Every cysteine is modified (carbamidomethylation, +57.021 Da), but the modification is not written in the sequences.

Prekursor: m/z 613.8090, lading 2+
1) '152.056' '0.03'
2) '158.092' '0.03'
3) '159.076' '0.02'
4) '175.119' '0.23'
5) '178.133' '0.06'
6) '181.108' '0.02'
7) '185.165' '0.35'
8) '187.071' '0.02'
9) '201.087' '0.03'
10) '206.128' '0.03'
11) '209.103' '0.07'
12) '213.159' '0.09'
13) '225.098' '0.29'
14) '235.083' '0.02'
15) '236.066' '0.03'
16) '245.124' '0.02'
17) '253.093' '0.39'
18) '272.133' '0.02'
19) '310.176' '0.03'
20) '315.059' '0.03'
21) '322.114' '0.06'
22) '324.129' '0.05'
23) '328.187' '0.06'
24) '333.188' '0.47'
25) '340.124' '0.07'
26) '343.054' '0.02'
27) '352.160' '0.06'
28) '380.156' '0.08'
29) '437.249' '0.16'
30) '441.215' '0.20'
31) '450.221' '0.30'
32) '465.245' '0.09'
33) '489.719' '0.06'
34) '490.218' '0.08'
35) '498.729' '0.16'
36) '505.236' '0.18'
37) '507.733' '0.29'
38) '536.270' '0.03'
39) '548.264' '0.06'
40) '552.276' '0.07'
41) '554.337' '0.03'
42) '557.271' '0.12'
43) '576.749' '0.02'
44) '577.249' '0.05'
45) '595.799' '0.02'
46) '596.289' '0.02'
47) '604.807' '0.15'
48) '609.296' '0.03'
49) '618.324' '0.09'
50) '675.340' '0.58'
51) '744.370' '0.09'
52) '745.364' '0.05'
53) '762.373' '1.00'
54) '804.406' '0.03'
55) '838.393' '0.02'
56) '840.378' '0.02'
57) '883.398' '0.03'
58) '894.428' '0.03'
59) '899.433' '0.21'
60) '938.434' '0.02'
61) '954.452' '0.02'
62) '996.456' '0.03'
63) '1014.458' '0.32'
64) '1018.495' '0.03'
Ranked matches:
  LVDHSGLGDASR - confident, 99%
Molecular formula: C50H83N17O19; Theoretical neutral mass: 1225.6051 Da; Backbone bonds with an ion: 9 of 11; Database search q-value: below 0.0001; Taxon: Ruegeria pomeroyi; Precursor neutral mass: 1225.603 Da; Order taken from the database: G8-D9, A10-S11
Peak identities: 158.092 [y_1-NH3], 159.076 [AS internal], 175.119 [y_1], 185.165 [a_2], 187.071 [DA internal], 213.159 [b_2], 225.098 [HS internal], 245.124 [y_2-NH3], 253.093 [DH internal], 310.176 [b_3-H2O], 322.114 [DHS-H2O internal], 328.187 [b_3], 333.188 [y_3], 340.124 [DHS internal], 352.160 [VDH internal], 437.249 [a_4], 441.215 [y_9-H2O(2+)], 450.221 [y_9(2+)], 465.245 [b_4], 498.729 [y_10-H2O(2+)], 505.236 [y_5], 507.733 [y_10(2+)], 548.264 [y_11-H2O(2+)], 552.276 [b_5], 557.271 [y_11(2+)], 604.807 [p-H2O(2+)], 609.296 [b_6], 618.324 [y_6], 675.340 [y_7], 744.370 [y_8-H2O], 762.373 [y_8], 894.428 [b_9], 899.433 [y_9], 996.456 [y_10-H2O], 1014.458 [y_10]

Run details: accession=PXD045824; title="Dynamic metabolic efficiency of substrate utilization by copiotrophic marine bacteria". The study's record names Alteromonas macleodii and Ruegeria pomeroyi DSS-3. The sample: strain: DSS-3; material: cells; medium: acetate. Cleavage enzyme: trypsin. Mass spectrometer: Orbitrap Fusion.